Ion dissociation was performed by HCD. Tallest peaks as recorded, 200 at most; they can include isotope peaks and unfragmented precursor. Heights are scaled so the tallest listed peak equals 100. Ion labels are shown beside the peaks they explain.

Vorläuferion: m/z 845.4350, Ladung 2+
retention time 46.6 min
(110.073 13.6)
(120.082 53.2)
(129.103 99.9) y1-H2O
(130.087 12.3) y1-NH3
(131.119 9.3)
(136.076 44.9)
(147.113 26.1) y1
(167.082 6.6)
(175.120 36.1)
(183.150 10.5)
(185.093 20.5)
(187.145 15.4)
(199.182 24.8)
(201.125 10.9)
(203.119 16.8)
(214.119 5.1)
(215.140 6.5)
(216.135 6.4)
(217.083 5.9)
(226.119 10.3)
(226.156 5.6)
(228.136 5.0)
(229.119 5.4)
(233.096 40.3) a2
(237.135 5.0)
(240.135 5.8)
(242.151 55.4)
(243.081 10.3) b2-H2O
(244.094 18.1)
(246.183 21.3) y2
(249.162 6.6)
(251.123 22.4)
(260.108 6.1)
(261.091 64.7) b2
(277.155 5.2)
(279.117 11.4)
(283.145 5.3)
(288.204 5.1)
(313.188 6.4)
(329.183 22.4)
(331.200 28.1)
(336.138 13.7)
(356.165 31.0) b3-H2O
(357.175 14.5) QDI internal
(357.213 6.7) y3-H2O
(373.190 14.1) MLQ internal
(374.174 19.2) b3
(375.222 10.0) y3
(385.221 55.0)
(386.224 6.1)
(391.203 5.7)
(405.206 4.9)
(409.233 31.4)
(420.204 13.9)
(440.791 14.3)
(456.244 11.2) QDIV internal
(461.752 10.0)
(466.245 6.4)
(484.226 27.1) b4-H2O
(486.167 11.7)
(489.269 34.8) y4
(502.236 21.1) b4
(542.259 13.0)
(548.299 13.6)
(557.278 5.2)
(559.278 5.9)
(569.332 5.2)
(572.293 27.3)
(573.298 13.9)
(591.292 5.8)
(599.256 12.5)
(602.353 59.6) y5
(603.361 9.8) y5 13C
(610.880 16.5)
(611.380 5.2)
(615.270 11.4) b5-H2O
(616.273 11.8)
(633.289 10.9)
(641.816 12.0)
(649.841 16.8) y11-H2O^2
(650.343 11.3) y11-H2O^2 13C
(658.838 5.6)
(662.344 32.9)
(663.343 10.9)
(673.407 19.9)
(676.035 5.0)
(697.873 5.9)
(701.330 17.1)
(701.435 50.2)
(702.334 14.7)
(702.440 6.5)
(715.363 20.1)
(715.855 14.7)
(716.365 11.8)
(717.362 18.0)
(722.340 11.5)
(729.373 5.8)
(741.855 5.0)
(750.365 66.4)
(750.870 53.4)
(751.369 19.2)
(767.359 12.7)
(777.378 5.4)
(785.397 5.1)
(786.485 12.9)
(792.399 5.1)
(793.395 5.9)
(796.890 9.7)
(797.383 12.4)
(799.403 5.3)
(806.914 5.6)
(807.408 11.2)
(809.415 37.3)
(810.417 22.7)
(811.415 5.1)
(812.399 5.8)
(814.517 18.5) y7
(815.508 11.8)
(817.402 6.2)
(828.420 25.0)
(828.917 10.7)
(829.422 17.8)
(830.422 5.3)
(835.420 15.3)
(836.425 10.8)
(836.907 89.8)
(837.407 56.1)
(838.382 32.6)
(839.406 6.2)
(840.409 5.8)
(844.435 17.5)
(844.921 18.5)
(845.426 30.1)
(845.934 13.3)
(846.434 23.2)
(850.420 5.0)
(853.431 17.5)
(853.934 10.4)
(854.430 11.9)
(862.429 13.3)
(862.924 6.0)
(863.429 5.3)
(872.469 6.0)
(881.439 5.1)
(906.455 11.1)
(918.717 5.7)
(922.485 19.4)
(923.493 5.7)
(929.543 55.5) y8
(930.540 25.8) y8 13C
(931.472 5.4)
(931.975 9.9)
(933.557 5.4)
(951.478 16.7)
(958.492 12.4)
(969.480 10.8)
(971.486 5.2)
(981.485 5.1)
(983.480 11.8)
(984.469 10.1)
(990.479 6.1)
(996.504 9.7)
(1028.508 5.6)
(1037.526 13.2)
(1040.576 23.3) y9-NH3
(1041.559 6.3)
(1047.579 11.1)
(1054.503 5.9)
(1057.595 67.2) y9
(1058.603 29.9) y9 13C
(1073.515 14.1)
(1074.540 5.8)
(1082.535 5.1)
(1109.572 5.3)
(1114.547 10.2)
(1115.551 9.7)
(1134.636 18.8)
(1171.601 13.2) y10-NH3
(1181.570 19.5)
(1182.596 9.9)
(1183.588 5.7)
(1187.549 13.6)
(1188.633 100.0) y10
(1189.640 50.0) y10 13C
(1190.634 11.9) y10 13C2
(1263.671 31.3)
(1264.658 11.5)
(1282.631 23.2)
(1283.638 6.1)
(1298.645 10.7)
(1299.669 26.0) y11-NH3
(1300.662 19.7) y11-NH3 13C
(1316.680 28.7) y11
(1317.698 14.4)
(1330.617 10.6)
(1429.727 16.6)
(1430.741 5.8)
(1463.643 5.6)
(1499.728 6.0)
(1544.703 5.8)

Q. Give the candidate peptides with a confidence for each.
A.
- EMLQMQDIVLNEVK	secure, 99%

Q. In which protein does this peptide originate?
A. DNA polymerase beta (POLB, P06746), residues 154 to 167.

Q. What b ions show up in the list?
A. b2, b3 and b4.

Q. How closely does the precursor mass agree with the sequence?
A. The mass error is +4.6 ppm, as the calculated m/z is 845.4311.

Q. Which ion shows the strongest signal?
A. The ion observed at m/z 1188.633 is y10. It represents the last 10 residues (MQDIVLNEVK), charge 1+.